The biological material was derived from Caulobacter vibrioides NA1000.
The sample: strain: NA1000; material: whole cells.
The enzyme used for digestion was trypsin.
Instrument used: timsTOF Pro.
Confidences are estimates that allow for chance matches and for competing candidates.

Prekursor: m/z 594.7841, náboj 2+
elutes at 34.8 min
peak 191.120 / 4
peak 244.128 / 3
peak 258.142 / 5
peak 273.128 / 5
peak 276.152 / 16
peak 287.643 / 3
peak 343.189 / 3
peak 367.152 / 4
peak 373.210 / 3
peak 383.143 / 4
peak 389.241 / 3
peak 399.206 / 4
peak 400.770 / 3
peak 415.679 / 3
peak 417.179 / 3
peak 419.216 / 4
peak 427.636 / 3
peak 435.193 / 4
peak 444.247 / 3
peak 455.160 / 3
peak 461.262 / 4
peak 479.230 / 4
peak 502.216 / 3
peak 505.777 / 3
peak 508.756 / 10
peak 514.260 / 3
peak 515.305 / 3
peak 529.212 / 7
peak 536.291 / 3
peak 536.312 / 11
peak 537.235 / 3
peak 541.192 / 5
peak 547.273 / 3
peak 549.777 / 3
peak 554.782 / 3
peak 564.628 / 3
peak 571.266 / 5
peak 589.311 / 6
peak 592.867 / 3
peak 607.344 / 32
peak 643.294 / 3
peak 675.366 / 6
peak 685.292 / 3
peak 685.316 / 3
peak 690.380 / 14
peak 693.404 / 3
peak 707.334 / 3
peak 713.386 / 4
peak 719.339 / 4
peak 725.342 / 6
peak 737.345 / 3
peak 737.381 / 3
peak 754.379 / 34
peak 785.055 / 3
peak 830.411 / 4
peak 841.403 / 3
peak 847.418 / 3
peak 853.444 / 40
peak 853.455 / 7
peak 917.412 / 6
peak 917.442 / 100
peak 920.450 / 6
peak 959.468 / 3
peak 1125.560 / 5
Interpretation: DGVYM[Oxidation]AFIEK
Confidence: near certain
Mods: oxidation on M5
Elemental formula: C54H81N11O17S
Error: +0.3 ppm
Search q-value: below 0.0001
Taxon: Caulobacter vibrioides
Precursor neutral mass: 1187.554 Da
Annotated peaks:
- 917.44: y7
- 853.44: y7-CH4SO
- 754.38: y6
- 607.34: y5
- 276.15: y2
- 690.38: y6-CH4SO
- 536.31: y4
- 508.76: y8++
- 529.21: internal YM[Oxidation]AF
- 258.14: y2-H2O
- 435.19: b4
- 479.23: internal M[Oxidation]AFI
- 389.24: y3
- 417.18: b4-H2O
- 244.13: a3
- 737.35: y6-NH3